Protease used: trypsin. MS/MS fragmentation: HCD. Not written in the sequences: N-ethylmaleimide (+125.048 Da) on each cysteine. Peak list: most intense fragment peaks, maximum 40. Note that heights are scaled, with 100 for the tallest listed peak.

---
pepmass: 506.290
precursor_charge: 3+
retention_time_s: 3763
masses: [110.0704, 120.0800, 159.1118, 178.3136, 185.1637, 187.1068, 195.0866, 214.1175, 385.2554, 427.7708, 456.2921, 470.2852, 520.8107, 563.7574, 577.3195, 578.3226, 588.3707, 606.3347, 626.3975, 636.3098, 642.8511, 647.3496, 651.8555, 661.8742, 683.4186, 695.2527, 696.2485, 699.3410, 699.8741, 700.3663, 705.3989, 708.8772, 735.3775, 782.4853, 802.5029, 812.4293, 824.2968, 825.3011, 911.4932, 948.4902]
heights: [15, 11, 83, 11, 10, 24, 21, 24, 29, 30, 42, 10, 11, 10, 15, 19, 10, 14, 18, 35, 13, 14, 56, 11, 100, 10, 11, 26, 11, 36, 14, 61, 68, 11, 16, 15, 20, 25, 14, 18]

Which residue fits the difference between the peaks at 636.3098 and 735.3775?
gap=99.0677; residue=valine (V); residue mass=99.0684

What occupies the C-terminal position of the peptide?
R (arginine).

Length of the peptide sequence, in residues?
Peptide length = 15 residues.

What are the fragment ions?
385.2554 → y3 +PIR
456.2921 → y4 +A
626.3975 → y6 +GI
683.4186 → y7 +G
782.4853 → y8 +V
636.3098 → b6
735.3775 → b7 +V
948.4902 → b10 +VGG
606.3347 → b13-H2O++
214.1175 → internal-VGG
110.0704 → imm H

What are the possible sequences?
AHQLADVVGGIAPIR (confidence 99%)

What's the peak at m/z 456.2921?
That peak, m/z 456.2921, is y4: the last 4 residues (APIR), charge 1+.

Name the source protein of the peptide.
Autophagy-related protein 2 (RHTO0S_18e01288g, A0A061BEX7, Rhodotorula toruloides), residues 1755 to 1769; number of other genes with the same peptide: 2.

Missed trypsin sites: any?
It has none.

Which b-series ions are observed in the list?
b6, b7 and b10.